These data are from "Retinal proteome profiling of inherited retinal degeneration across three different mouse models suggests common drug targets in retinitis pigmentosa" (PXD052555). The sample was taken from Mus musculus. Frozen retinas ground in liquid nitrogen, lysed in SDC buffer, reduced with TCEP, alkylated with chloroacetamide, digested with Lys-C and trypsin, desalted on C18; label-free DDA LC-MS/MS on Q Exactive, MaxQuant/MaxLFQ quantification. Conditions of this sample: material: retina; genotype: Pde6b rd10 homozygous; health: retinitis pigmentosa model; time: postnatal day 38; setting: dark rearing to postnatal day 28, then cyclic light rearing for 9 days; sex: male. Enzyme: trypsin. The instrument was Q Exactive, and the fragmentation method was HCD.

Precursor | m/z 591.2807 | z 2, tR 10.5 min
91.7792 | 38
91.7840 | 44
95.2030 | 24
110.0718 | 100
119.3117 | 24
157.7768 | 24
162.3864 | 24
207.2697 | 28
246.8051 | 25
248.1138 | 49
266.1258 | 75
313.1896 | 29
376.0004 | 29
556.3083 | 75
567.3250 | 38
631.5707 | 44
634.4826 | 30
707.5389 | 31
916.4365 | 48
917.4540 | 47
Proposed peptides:
#1 GAHPSGGADDVAK, probability 60%
Observed mass: 1180.547 Da
Explained peaks:
110.0718,imm H
266.1258,b(3)
248.1138,b(3)-H2O
916.4365,y(10)